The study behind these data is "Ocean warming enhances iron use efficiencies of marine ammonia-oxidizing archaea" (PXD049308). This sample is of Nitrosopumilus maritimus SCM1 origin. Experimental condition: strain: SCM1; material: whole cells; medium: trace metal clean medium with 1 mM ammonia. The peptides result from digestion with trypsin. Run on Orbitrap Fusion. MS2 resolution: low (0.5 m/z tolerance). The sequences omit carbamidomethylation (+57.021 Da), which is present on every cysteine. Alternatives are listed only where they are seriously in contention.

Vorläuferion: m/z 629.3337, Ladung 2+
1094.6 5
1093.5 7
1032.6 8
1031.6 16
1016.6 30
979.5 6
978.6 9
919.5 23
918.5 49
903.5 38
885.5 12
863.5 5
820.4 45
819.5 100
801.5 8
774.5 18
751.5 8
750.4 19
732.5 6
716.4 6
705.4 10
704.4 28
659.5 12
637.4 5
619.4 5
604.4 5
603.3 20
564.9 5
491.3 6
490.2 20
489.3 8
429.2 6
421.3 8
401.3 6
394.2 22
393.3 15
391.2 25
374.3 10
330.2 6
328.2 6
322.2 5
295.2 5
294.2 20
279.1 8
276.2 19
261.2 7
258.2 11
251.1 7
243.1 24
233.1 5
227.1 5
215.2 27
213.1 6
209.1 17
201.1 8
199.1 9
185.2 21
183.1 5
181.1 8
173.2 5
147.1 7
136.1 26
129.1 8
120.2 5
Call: EPIVDTIVDEK 99%
Modified residues: none | Molecular formula: C55H92N12O21 | Precursor error: +2.3 ppm | Intensity explained: 57% | Backbone bonds with an ion: 10 of 10 | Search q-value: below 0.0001 | From protein: Heat shock protein HSP20 (Nmar_0010, A9A501) | Position in protein: 72-82 | Protein's organism: Nitrosopumilus maritimus | Neutral mass: 1256.653 Da
Ion assignments: y1 = 147.1, y2 = 276.2, y3 = 391.2, y4 = 490.2, y5 = 603.3, y6 = 704.4, y7 = 819.5, y8 = 918.5, y9 = 1031.6, y10++ = 564.9, b2 = 227.1, y1-H2O = 129.1, y2-H2O = 258.2, y3-NH3 = 374.3, y7-H2O = 801.5, y7-H2O++ = 401.3, b2-H2O = 209.1, b3-H2O = 322.2, b4-H2O = 421.3, b6-H2O = 637.4, b7-H2O = 750.4, b10-H2O = 1093.5, a2 = 199.1, y4 isotope = 491.3, y5 isotope = 604.4, y6 isotope = 705.4, b7-H2O isotope = 751.5, y7 isotope = 820.4, y8 isotope = 919.5, y9 isotope = 1032.6, b10-H2O isotope = 1094.6